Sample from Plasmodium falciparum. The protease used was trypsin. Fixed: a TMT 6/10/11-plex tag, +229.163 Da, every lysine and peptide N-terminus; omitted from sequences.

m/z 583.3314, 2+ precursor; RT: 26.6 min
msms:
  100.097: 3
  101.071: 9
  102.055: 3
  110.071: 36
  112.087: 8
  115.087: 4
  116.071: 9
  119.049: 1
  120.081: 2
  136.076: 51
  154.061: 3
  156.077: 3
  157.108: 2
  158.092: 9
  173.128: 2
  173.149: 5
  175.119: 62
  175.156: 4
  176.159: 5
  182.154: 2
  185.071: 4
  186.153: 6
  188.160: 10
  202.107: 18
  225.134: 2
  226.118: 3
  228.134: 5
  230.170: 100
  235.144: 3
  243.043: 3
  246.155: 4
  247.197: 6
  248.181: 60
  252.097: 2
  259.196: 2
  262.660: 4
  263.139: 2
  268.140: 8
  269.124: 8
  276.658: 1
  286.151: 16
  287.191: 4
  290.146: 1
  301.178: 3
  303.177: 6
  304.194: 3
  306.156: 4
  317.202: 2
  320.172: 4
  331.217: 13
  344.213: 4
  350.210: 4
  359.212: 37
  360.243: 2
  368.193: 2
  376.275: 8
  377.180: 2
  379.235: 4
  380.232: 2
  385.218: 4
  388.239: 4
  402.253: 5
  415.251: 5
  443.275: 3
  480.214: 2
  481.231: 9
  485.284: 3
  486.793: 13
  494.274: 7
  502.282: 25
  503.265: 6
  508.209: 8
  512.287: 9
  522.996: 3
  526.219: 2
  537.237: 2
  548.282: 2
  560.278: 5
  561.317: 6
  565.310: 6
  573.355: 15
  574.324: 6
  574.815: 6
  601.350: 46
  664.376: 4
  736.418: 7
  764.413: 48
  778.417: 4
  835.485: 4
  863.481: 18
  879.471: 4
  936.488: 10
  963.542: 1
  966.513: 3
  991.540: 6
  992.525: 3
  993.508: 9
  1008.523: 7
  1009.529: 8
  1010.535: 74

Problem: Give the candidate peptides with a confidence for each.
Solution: GTNVYVQR (prob. 0.99)

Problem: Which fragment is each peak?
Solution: 101.071 [immonium Q] | 112.087 [immonium R-NH3] | 136.076 [immonium Y] | 157.108 [y1-H2O] | 158.092 [y1-NH3] | 175.119 [y1] | 230.170 [cleaved tag] | 259.196 [a1] | 286.151 [y2-NH3] | 287.191 [b1] | 303.177 [y2] | 360.243 [a2] | 377.180 [internal NVY] | 385.218 [y3-NH3] | 388.239 [b2] | 502.282 [b3] | 548.282 [y4-NH3] | 565.310 [y4] | 573.355 [a4] | 574.324 [precursor-H2O(2+)] | 574.815 [precursor-NH3(2+)] | 601.350 [b4] | 664.376 [y5] | 736.418 [a5] | 764.413 [b5] | 778.417 [y6] | 835.485 [a6] | 863.481 [b6] | 879.471 [y7] | 963.542 [a7] | 991.540 [b7]

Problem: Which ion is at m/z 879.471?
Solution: The ion observed at m/z 879.471 is y7. It represents the last 7 residues (TNVYVQR), charge 1+.

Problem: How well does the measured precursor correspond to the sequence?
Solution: theoretical_mz=583.3300; error=+2.4 ppm.

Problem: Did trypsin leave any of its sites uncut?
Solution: None were missed.